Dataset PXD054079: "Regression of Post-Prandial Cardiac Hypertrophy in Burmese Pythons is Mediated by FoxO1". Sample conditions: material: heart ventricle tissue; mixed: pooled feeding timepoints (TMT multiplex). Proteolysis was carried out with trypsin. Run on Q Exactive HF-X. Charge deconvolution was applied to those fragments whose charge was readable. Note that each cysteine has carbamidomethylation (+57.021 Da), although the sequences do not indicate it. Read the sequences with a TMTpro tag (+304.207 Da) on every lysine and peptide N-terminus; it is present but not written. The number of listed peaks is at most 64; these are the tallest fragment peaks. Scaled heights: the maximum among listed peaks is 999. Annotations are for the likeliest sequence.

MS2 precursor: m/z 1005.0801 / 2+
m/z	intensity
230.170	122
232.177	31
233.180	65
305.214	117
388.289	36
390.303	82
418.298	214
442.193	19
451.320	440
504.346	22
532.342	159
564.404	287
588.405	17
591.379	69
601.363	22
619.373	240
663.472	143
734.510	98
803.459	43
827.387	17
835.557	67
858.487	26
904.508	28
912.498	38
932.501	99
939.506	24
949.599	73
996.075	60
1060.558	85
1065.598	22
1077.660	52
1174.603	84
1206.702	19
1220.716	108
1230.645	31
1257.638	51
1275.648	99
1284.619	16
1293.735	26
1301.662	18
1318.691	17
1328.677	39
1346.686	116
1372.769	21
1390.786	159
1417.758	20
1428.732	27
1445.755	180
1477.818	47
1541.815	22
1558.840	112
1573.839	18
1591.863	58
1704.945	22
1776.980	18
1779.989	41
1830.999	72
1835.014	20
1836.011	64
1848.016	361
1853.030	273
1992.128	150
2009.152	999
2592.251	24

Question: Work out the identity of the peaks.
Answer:
- 305.214: cleaved tag
- 390.303: a1
- 418.298: b1
- 442.193: internal-PSEQ
- 451.320: y1
- 504.346: a2
- 532.342: b2
- 564.404: y2
- 591.379: a3
- 601.363: b3-H2O
- 619.373: b3
- 663.472: y3
- 734.510: y4
- 803.459: b5
- 835.557: y5
- 904.508: a6
- 932.501: b6
- 949.599: y6
- 996.075: precursor-H2O^2
- 1060.558: b7
- 1077.660: y7
- 1174.603: b8
- 1206.702: y8
- 1257.638: b9-H2O
- 1275.648: b9
- 1293.735: y9
- 1318.691: a10
- 1328.677: b10-H2O
- 1346.686: b10
- 1372.769: y10-H2O
- 1390.786: y10
- 1417.758: a11
- 1428.732: b11-NH3
- 1445.755: b11
- 1477.818: y11
- 1541.815: b12-NH3
- 1558.840: b12
- 1573.839: y12-H2O
- 1591.863: y12
- 2009.152: precursor

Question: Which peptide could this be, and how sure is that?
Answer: LNSPSEQNTAVIK 99%